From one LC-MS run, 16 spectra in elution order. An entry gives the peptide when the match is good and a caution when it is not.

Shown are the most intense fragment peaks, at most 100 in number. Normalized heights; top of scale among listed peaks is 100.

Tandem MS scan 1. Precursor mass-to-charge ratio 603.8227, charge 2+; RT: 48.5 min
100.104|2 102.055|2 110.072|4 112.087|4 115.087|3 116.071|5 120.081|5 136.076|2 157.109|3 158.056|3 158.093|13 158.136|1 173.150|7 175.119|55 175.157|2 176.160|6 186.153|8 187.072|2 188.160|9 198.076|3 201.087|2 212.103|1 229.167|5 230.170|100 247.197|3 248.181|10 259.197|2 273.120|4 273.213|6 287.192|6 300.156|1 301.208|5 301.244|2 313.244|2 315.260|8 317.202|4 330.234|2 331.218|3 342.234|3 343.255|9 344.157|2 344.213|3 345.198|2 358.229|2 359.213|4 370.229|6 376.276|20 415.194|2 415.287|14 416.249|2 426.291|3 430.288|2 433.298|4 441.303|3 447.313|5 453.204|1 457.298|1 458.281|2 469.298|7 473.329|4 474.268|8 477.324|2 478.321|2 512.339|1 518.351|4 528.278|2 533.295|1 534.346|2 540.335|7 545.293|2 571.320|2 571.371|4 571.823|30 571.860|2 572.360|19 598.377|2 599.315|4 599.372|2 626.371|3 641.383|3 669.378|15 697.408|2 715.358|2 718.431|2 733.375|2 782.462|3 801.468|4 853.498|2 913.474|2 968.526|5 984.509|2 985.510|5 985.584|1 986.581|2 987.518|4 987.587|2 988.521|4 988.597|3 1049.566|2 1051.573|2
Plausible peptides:
- (+229.16)-GM(+15.99)VAELADR: 0.45
- something unlisted: 0.55
Neutral mass: 1205.631 Da
Explained peaks: intact tag (230.170), y1 (175.119), p-CH4SO++ (571.823), b5-CH4SO (669.378), y1-NH3 (158.093), y4 (474.268), b3-CH4SO (469.298), b4-CH4SO (540.335), b2-CH4SO (370.229), b1 (287.192), b8-CH4SO (968.526), y2-NH3 (273.120), immonium R-NH3 (112.087), b6-CH4SO (782.462), y1-H2O (157.109), y3-NH3 (344.157), a1 (259.197), b7-CH4SO (853.498), b5 (733.375), immonium E (102.055), b3 (533.295)

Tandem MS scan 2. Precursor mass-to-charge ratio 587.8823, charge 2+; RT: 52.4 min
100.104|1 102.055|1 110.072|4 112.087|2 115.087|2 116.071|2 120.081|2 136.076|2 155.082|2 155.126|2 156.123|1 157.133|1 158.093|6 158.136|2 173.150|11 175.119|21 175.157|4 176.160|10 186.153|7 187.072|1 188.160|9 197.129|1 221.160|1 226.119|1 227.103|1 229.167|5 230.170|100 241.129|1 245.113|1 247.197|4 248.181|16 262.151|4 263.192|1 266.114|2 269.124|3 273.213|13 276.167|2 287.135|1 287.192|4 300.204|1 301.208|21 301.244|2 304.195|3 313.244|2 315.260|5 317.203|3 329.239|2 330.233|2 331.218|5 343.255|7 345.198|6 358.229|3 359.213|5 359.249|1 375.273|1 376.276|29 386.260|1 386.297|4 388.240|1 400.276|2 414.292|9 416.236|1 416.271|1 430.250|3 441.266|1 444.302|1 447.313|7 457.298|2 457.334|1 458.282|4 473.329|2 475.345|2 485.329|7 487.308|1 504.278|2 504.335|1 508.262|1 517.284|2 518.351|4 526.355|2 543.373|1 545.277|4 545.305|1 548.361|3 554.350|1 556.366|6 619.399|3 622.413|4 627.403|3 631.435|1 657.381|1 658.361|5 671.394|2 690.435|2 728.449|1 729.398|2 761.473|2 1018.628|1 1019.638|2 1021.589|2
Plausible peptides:
- (+229.16)-ALAAATAK(+229.16): 0.95
Modifications: a TMT 6/10/11-plex tag on the N-terminus and a TMT 6/10/11-plex tag on K8
Chemical formula: C47[13C]8H97N11[15N]2O14
Neutral mass: 1173.750 Da
Explained peaks: intact tag (230.170), y1 (376.276), b1 (301.208), a1 (273.213), b2 (414.292), b3 (485.329), y2 (447.313), b4 (556.366), a2 (386.297), y3 (548.361), b5 (627.403), y4 (619.399), y6 (761.473), y5 (690.435), b6 (728.449), y1-NH3 (359.249), a3 (457.334)

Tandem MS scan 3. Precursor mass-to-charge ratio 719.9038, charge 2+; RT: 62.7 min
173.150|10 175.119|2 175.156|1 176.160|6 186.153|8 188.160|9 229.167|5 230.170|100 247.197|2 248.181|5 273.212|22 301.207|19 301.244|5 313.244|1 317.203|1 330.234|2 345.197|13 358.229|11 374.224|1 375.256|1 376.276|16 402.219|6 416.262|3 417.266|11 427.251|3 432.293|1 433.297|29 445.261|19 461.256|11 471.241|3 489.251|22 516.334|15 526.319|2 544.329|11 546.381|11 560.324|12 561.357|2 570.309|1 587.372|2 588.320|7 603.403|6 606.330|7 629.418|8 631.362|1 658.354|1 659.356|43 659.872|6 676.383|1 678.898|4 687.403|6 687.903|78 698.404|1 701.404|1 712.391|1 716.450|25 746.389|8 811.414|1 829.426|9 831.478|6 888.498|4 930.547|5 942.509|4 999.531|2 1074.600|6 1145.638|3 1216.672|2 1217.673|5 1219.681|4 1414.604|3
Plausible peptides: unknown
Neutral mass: 1437.793 Da

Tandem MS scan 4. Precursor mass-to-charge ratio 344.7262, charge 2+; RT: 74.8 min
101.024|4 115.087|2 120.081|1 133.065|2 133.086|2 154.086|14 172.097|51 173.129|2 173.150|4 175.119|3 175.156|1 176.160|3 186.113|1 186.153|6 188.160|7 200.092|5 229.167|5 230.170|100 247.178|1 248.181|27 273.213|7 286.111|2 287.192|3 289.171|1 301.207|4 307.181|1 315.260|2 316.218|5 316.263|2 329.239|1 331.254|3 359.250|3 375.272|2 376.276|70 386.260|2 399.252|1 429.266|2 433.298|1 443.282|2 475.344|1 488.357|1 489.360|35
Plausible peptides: none found
Neutral mass: 687.438 Da

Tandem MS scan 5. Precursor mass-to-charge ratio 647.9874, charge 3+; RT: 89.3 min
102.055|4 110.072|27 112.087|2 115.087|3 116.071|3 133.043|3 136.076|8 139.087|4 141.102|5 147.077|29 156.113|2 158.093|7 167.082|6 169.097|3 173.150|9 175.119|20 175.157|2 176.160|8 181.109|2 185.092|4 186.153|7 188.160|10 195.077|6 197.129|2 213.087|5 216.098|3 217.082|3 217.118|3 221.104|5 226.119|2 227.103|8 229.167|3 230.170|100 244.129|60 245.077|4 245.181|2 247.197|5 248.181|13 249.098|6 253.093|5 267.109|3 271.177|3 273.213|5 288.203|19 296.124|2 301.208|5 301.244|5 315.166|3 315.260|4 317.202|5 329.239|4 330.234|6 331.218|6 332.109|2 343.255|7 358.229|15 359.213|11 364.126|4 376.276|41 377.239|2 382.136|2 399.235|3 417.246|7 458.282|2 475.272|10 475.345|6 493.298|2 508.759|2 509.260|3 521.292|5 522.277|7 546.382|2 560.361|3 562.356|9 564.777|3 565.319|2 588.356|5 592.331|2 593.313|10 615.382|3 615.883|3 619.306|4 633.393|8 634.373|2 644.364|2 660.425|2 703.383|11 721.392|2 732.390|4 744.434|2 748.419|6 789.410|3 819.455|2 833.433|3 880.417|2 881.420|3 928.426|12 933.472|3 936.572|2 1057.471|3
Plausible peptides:
- (+229.16)-EYAYGDEHDAWK(+229.16): 0.95
Modifications: a TMT 6/10/11-plex tag on the N-terminus and a TMT 6/10/11-plex tag on K12
Chemical formula: C83[13C]8H126N18[15N]2O27
Neutral mass: 1940.940 Da
Explained peaks: intact tag (230.170), y1 (376.276), immonium H (110.072), b6 (928.426), b1 (359.213), b3 (593.313), y2 (562.356), y3 (633.393), immonium Y (136.076), b2 (522.277), a1 (331.218), y4 (748.419), y3++ (317.202), immonium E (102.055), int. DEH-H2O (364.126), y3-H2O (615.382), b7 (1057.471), a3 (565.319), int. DEH (382.136)

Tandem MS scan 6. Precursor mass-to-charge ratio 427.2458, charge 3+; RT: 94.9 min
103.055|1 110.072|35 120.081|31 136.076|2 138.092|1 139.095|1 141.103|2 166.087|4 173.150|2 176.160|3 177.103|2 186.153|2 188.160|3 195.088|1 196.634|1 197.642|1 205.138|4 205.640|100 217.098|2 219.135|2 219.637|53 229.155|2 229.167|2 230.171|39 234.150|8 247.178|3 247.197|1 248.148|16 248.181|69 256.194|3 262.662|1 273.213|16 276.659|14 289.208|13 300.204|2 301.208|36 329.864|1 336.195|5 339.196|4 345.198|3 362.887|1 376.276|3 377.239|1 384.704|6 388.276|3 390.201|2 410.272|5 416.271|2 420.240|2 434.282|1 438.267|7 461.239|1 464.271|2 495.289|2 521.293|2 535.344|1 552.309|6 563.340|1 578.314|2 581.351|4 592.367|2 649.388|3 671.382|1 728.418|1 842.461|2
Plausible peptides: not identified
Neutral mass: 1278.716 Da

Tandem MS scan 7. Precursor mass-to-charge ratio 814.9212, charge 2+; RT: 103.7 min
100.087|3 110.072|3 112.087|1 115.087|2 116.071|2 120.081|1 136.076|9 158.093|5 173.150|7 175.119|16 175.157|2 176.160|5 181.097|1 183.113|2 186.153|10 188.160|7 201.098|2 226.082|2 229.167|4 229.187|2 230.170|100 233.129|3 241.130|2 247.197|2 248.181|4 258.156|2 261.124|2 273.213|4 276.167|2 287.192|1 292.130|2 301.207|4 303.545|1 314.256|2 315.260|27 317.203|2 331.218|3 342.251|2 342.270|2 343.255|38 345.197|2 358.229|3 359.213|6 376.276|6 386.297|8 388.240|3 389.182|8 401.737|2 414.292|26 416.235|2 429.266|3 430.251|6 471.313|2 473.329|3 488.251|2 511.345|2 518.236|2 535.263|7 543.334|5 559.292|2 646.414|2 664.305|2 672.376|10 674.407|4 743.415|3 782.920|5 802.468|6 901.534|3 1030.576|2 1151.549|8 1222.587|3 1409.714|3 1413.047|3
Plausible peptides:
- (+229.16)-LAPYQVENYM(+15.99)R: 0.90
Modifications: a TMT 6/10/11-plex tag on the N-terminus and oxidation on M10
Chemical formula: C70[13C]4H114N17[15N]O21S
Neutral mass: 1627.828 Da
Explained peaks: intact tag (230.170), b1 (343.255), a1 (315.260), b2 (414.292), y1 (175.119), immonium Y (136.076), y9-CH4SO (1151.549), a2 (386.297), int. PYQ (389.182), y4-CH4SO (535.263), b5 (802.468), y1-NH3 (158.093), p-CH4SO++ (782.920), b4 (674.407), y10-CH4SO (1222.587), b6 (901.534), y2-CH4SO (258.156), b3 (511.345), b7 (1030.576), a4 (646.414), int. PYQV (488.251), y5-CH4SO (664.305), immonium R-NH3 (112.087)

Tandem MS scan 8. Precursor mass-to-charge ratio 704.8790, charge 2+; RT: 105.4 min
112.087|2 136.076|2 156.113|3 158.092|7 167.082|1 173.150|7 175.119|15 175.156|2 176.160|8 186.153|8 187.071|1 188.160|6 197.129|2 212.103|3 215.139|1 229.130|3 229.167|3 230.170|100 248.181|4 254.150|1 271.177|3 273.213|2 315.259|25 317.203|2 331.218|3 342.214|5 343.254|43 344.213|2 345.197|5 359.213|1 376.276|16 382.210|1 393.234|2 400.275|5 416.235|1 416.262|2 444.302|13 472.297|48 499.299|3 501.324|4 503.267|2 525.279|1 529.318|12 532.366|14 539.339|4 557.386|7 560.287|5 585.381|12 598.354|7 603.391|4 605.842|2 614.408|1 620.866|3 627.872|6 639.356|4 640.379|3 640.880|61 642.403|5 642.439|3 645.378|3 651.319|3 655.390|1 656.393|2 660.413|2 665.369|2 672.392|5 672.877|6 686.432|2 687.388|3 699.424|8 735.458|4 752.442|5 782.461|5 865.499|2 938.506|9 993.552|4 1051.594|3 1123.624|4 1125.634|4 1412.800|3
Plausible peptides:
- (+229.16)-LGELGM(+15.99)M(+15.99)QLR: 0.80
- something unlisted: 0.20
Neutral mass: 1407.743 Da
Explained peaks: intact tag (230.170), b1 (343.254), a1 (315.259), y1 (175.119), b3 (529.318), b5 (699.424), y1-NH3 (158.092), p-CH4SO++ (672.877), b4 (642.403), b2 (400.275), b6-CH4SO (782.461), a3 (501.324), y4-CH4SO (499.299), y2-NH3 (271.177), immonium R-NH3 (112.087), y3 (416.262), a4 (614.408)

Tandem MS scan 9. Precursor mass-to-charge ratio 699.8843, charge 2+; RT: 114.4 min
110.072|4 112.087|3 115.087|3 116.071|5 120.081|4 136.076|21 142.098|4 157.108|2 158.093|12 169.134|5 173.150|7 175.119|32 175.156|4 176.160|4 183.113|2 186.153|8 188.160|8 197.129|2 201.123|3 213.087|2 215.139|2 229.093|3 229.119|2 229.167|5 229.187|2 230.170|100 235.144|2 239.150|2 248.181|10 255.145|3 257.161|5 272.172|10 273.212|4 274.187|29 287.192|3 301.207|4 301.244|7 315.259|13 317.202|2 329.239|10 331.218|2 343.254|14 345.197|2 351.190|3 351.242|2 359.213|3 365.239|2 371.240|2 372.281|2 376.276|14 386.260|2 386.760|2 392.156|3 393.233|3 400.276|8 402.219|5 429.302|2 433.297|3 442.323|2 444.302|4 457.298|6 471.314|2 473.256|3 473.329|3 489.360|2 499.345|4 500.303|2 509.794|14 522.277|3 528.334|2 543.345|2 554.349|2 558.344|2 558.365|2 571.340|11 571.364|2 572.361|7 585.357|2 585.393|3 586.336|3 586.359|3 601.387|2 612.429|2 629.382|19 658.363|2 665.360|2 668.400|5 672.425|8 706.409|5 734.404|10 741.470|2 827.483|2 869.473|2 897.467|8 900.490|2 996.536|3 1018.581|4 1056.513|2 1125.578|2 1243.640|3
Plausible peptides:
- (+229.16)-LNNYYVEVR: 0.95
Modifications: a TMT 6/10/11-plex tag on the N-terminus
Chemical formula: C61[13C]4H100N15[15N]O18
Neutral mass: 1397.754 Da
Explained peaks: intact tag (230.170), y1 (175.119), y2 (274.187), immonium Y (136.076), b1 (343.254), a1 (315.259), y1-NH3 (158.093), b3 (571.340), b4 (734.404), b5 (897.467), b2 (457.298), a4 (706.409), y2-NH3 (257.161), immonium R-NH3 (112.087), int. NNY (392.156), b6 (996.536), a5 (869.473), b7 (1125.578), a3 (543.345), y1-H2O (157.108), y8 (1056.513), y5 (665.360), a2 (429.302)

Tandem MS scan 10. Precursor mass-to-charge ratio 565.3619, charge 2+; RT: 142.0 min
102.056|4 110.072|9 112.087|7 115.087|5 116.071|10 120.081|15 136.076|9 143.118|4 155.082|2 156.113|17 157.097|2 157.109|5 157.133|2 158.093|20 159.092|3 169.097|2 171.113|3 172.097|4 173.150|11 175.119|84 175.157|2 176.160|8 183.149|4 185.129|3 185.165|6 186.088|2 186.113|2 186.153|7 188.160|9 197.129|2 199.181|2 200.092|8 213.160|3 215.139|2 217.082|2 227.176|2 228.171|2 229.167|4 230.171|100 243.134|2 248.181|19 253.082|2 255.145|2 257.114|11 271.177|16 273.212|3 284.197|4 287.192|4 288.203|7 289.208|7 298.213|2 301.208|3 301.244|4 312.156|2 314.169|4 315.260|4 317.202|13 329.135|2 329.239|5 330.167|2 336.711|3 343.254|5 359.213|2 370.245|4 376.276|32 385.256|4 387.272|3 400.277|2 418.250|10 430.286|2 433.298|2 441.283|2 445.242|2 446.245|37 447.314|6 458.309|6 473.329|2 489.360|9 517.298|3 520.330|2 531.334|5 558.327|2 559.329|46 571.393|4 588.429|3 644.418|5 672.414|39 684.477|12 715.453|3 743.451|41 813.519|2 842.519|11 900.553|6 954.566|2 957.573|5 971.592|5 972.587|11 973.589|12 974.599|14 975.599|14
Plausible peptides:
- (+229.16)-SEIIAVLR: 0.95
Modifications: a TMT 6/10/11-plex tag on the N-terminus
Chemical formula: C48[13C]4H93N12[15N]O14
Neutral mass: 1128.709 Da
Explained peaks: intact tag (230.171), y1 (175.119), b3 (559.329), b5 (743.451), b4 (672.414), b2 (446.245), y1-NH3 (158.093), y2-NH3 (271.177), b1 (317.202), y6 (684.477), b6 (842.519), a2 (418.250), immonium R-NH3 (112.087), y2 (288.203), a1 (289.208), y4 (458.309), int. VL-CO (185.165), a3 (531.334), y1-H2O (157.109), a4 (644.418), y5 (571.393), int. IAV (284.197), y3-NH3 (370.245), immonium E (102.056), int. AV-CO (143.118), int. AV (171.113), a5 (715.453), y3 (387.272), int. VL (213.160), int. IA (185.129), int. IIA (298.213), int. EI (243.134), int. II (227.176), y7 (813.519), int. IA-CO (157.133), int. EI-CO (215.139), y4-NH3 (441.283), int. II-CO (199.181)

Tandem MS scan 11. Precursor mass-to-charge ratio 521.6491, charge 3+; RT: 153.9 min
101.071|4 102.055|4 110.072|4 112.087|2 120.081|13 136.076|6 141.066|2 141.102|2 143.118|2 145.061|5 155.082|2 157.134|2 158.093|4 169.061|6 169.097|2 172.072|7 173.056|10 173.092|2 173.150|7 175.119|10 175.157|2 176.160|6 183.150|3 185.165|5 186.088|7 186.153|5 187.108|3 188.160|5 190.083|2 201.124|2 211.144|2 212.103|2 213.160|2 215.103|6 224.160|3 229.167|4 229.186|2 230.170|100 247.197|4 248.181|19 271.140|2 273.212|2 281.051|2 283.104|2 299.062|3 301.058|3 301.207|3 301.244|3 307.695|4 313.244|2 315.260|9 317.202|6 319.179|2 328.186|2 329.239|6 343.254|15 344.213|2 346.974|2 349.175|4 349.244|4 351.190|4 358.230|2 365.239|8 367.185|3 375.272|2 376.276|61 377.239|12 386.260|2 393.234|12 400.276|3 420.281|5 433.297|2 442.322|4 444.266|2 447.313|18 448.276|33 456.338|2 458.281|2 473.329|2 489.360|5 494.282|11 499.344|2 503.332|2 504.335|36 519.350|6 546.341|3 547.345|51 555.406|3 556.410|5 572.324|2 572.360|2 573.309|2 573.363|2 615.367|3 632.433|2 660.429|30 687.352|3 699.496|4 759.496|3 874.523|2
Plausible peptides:
- (+229.16)-FAVLVDGQGAK(+229.16): 0.98
Modifications: a TMT 6/10/11-plex tag on the N-terminus and a TMT 6/10/11-plex tag on K11
Chemical formula: C66[13C]8H121N15[15N]2O19
Neutral mass: 1561.925 Da
Explained peaks: intact tag (230.170), y1 (376.276), b3 (547.345), y3 (504.335), b2 (448.276), b4 (660.429), y2 (447.313), immonium F (120.081), b1 (377.239), a3 (519.350), a2 (420.281), immonium Q (101.071), a1 (349.244), y4-NH3 (615.367), y2++ (224.160), b5 (759.496), int. LVD (328.186), b6 (874.523), a4 (632.433)

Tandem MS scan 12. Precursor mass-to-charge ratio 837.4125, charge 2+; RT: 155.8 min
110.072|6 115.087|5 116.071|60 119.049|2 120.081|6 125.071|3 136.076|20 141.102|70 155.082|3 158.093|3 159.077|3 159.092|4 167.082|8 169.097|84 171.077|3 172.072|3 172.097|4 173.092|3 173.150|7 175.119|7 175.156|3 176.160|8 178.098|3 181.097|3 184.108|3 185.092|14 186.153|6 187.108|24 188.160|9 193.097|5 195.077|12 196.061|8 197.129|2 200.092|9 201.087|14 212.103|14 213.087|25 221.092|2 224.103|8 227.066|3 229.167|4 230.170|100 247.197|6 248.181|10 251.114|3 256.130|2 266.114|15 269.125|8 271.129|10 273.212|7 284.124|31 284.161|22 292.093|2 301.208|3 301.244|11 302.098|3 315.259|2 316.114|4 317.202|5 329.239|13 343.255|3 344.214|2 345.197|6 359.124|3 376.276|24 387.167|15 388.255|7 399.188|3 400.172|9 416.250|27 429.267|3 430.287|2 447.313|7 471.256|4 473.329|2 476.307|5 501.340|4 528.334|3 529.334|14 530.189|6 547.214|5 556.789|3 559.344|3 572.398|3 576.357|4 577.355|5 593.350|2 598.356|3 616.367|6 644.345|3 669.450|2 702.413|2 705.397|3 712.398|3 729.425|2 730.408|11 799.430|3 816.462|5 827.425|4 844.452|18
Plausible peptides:
- (+229.16)-WISNNPNGYDPAP: 0.98
Modifications: a TMT 6/10/11-plex tag on the N-terminus
Chemical formula: C73[13C]4H109N18[15N]O23
Neutral mass: 1672.810 Da
Explained peaks: intact tag (230.170), y2-H2O (169.097), y1 (116.071), int. DPA (284.124), b1 (416.250), y2 (187.108), y3 (284.161), immonium Y (136.076), b5 (844.452), b2 (529.334), b4 (730.408), int. PNG (269.125), a1 (388.255), b3 (616.367), int. PNGYD (547.214), a5 (816.462), b5-NH3 (827.425), immonium W (159.092), a2 (501.340), b3-H2O (598.356), y4 (399.188), b4-H2O (712.398), a4 (702.413)

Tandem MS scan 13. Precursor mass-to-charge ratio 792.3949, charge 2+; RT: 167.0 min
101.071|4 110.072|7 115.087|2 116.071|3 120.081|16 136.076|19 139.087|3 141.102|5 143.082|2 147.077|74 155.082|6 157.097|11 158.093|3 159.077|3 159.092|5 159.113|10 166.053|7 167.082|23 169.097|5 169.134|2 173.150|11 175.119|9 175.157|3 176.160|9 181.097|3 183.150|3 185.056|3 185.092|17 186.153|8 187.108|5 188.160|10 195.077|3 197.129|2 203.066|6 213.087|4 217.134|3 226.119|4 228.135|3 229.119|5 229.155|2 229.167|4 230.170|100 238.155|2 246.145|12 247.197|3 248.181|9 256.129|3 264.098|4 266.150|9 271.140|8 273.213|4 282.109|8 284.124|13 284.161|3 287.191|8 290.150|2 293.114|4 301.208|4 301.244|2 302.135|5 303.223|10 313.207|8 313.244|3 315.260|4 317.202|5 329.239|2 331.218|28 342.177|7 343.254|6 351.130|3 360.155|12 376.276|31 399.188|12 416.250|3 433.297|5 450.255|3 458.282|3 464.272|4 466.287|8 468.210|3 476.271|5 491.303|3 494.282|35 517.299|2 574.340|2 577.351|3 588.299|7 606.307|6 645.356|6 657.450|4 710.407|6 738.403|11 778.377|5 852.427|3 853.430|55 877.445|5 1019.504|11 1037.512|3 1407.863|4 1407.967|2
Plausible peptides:
- (+229.16)-TYPFDPSVDSVQ: 0.85
- something unlisted: 0.15
Modifications: a TMT 6/10/11-plex tag on the N-terminus
Chemical formula: C69[13C]4H107N14[15N]O24
Neutral mass: 1582.775 Da
Explained peaks: intact tag (230.170), y1 (147.077), b5 (853.430), b2 (494.282), b1 (331.218), immonium Y (136.076), immonium F (120.081), int. SVD-H2O (284.124), int. PFD (360.155), int. DPSV (399.188), y2 (246.145), b7-H2O (1019.504), b4 (738.403), a1 (303.223), int. PSV-H2O (266.150), a2 (466.287), a4 (710.407), int. SVD (302.135), y2-NH3 (229.119), b2-H2O (476.271), immonium Q (101.071), b7 (1037.512), y2-H2O (228.135), int. PSV (284.161)

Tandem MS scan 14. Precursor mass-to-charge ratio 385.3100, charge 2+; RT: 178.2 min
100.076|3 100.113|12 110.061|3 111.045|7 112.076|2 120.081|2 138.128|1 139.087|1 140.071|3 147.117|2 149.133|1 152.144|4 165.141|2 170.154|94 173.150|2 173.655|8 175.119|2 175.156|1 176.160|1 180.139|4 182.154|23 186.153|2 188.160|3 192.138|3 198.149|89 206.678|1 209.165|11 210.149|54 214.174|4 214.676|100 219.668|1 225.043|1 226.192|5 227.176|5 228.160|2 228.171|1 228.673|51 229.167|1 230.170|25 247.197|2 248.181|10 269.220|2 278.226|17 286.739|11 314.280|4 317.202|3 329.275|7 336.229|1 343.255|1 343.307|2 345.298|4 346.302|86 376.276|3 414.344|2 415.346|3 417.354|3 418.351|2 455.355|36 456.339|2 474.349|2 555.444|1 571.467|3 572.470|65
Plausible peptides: not identified
Neutral mass: 768.605 Da

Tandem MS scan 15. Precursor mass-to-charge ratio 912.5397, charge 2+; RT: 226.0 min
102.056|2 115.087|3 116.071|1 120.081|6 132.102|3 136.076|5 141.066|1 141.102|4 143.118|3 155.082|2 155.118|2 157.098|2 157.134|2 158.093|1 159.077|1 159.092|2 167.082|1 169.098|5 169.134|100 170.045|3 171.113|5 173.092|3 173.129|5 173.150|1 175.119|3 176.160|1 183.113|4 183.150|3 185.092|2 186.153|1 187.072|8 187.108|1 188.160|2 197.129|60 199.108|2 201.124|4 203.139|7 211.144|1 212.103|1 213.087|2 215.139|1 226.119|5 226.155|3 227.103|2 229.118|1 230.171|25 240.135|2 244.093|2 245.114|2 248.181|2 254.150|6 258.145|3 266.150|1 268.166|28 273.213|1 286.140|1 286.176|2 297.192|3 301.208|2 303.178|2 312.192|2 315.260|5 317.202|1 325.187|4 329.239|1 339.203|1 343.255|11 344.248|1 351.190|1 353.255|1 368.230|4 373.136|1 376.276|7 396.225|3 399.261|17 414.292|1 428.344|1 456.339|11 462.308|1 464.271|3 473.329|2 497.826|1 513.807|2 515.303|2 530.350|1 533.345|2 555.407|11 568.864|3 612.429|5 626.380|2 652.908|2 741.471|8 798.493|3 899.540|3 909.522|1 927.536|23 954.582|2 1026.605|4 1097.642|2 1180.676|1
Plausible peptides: no peptide assigned
Neutral mass: 1823.065 Da

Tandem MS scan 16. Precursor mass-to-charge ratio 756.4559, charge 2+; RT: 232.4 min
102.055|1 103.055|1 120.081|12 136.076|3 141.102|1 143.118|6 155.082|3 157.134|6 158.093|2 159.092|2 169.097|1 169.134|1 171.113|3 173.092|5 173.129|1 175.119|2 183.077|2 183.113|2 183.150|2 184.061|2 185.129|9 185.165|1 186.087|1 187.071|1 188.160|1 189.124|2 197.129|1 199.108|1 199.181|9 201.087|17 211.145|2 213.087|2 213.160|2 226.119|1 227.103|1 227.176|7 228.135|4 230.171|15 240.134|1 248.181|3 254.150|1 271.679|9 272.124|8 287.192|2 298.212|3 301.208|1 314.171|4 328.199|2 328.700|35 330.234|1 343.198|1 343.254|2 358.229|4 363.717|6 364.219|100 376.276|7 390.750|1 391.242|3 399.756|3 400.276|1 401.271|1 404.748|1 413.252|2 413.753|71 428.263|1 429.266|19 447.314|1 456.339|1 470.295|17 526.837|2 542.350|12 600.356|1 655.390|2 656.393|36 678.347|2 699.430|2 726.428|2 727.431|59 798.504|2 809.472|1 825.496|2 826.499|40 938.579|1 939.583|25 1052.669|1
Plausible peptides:
- (+229.16)-GAALNAVLIAEAVA: 0.99
Modifications: a TMT 6/10/11-plex tag on the N-terminus
Chemical formula: C65[13C]4H119N16[15N]O20
Neutral mass: 1510.897 Da
Explained peaks: b6 (727.431), b7 (826.499), b5 (656.393), b8 (939.583), b3 (429.266), intact tag (230.171), b4 (542.350), int. AEA (272.124), b2 (358.229), int. IAE (314.171), int. LIA (298.212), y2-H2O (171.113), a7 (798.504), y2 (189.124), b1 (287.192), a3 (401.271), immonium E (102.055), b7-NH3 (809.472), b9 (1052.669), a2 (330.234)

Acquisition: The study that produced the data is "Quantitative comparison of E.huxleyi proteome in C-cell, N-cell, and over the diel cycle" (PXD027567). The specimen is from Emiliania huxleyi. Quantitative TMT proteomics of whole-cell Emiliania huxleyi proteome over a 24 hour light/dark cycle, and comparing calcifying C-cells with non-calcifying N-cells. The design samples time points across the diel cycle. Cells sonicated in SDS buffer, FASP/on-filter tryptic digest, TMT labelling, C18 desalting; nanoLC (EASY-nLC 1000, C18, 4 h gradient) on Q Exactive HF. Proteins were cut into peptides with trypsin. Tandem mass spectra were obtained on Q Exactive HF by means of HCD fragmentation.